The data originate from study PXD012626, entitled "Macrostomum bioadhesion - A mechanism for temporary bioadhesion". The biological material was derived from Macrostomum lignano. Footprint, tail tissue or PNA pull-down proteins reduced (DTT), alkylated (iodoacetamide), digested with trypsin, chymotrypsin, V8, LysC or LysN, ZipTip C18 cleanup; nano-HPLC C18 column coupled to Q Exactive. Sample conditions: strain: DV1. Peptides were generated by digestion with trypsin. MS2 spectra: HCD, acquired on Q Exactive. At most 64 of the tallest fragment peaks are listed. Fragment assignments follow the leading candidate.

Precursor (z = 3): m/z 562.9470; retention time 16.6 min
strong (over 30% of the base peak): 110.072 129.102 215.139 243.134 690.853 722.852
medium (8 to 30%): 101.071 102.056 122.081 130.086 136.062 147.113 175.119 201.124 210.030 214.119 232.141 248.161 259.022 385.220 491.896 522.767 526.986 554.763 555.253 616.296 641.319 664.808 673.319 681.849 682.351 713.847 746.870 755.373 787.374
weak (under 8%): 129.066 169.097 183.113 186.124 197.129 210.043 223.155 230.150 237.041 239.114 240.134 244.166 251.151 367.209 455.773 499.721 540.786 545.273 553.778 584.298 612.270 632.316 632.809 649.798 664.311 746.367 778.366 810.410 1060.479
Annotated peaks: 147.11 = y1 +K, 248.16 = y2 +T, 385.22 = y3 +H, 616.30 = y10++, 673.32 = y11++ +N, 722.85 = y12++ +V, 787.37 = y13++ +E, 243.13 = b2 +LE, 129.10 = y1-H2O, 130.09 = y1-NH3, 230.15 = y2-H2O, 367.21 = y3-H2O, 584.30 = y10-CH4SO++, 641.32 = y11-CH4SO++, 664.31 = y11-H2O++, 664.81 = y11-NH3++, 690.85 = y12-CH4SO++, 713.85 = y12-H2O++, 755.37 = y13-CH4SO++, 778.37 = y13-H2O++, 215.14 = a2, 186.12 = int(VN-CO), 214.12 = int(VN), 239.11 = int(HT), 101.07 = imm Q, 102.06 = imm E, 110.07 = imm H
What it could be:
1. LEVNSQAM[+15.9949]REQHTK | 99%
PTMs: oxidation on M8
Explained intensity: 66%
Stretches of unproven order: S5-Q11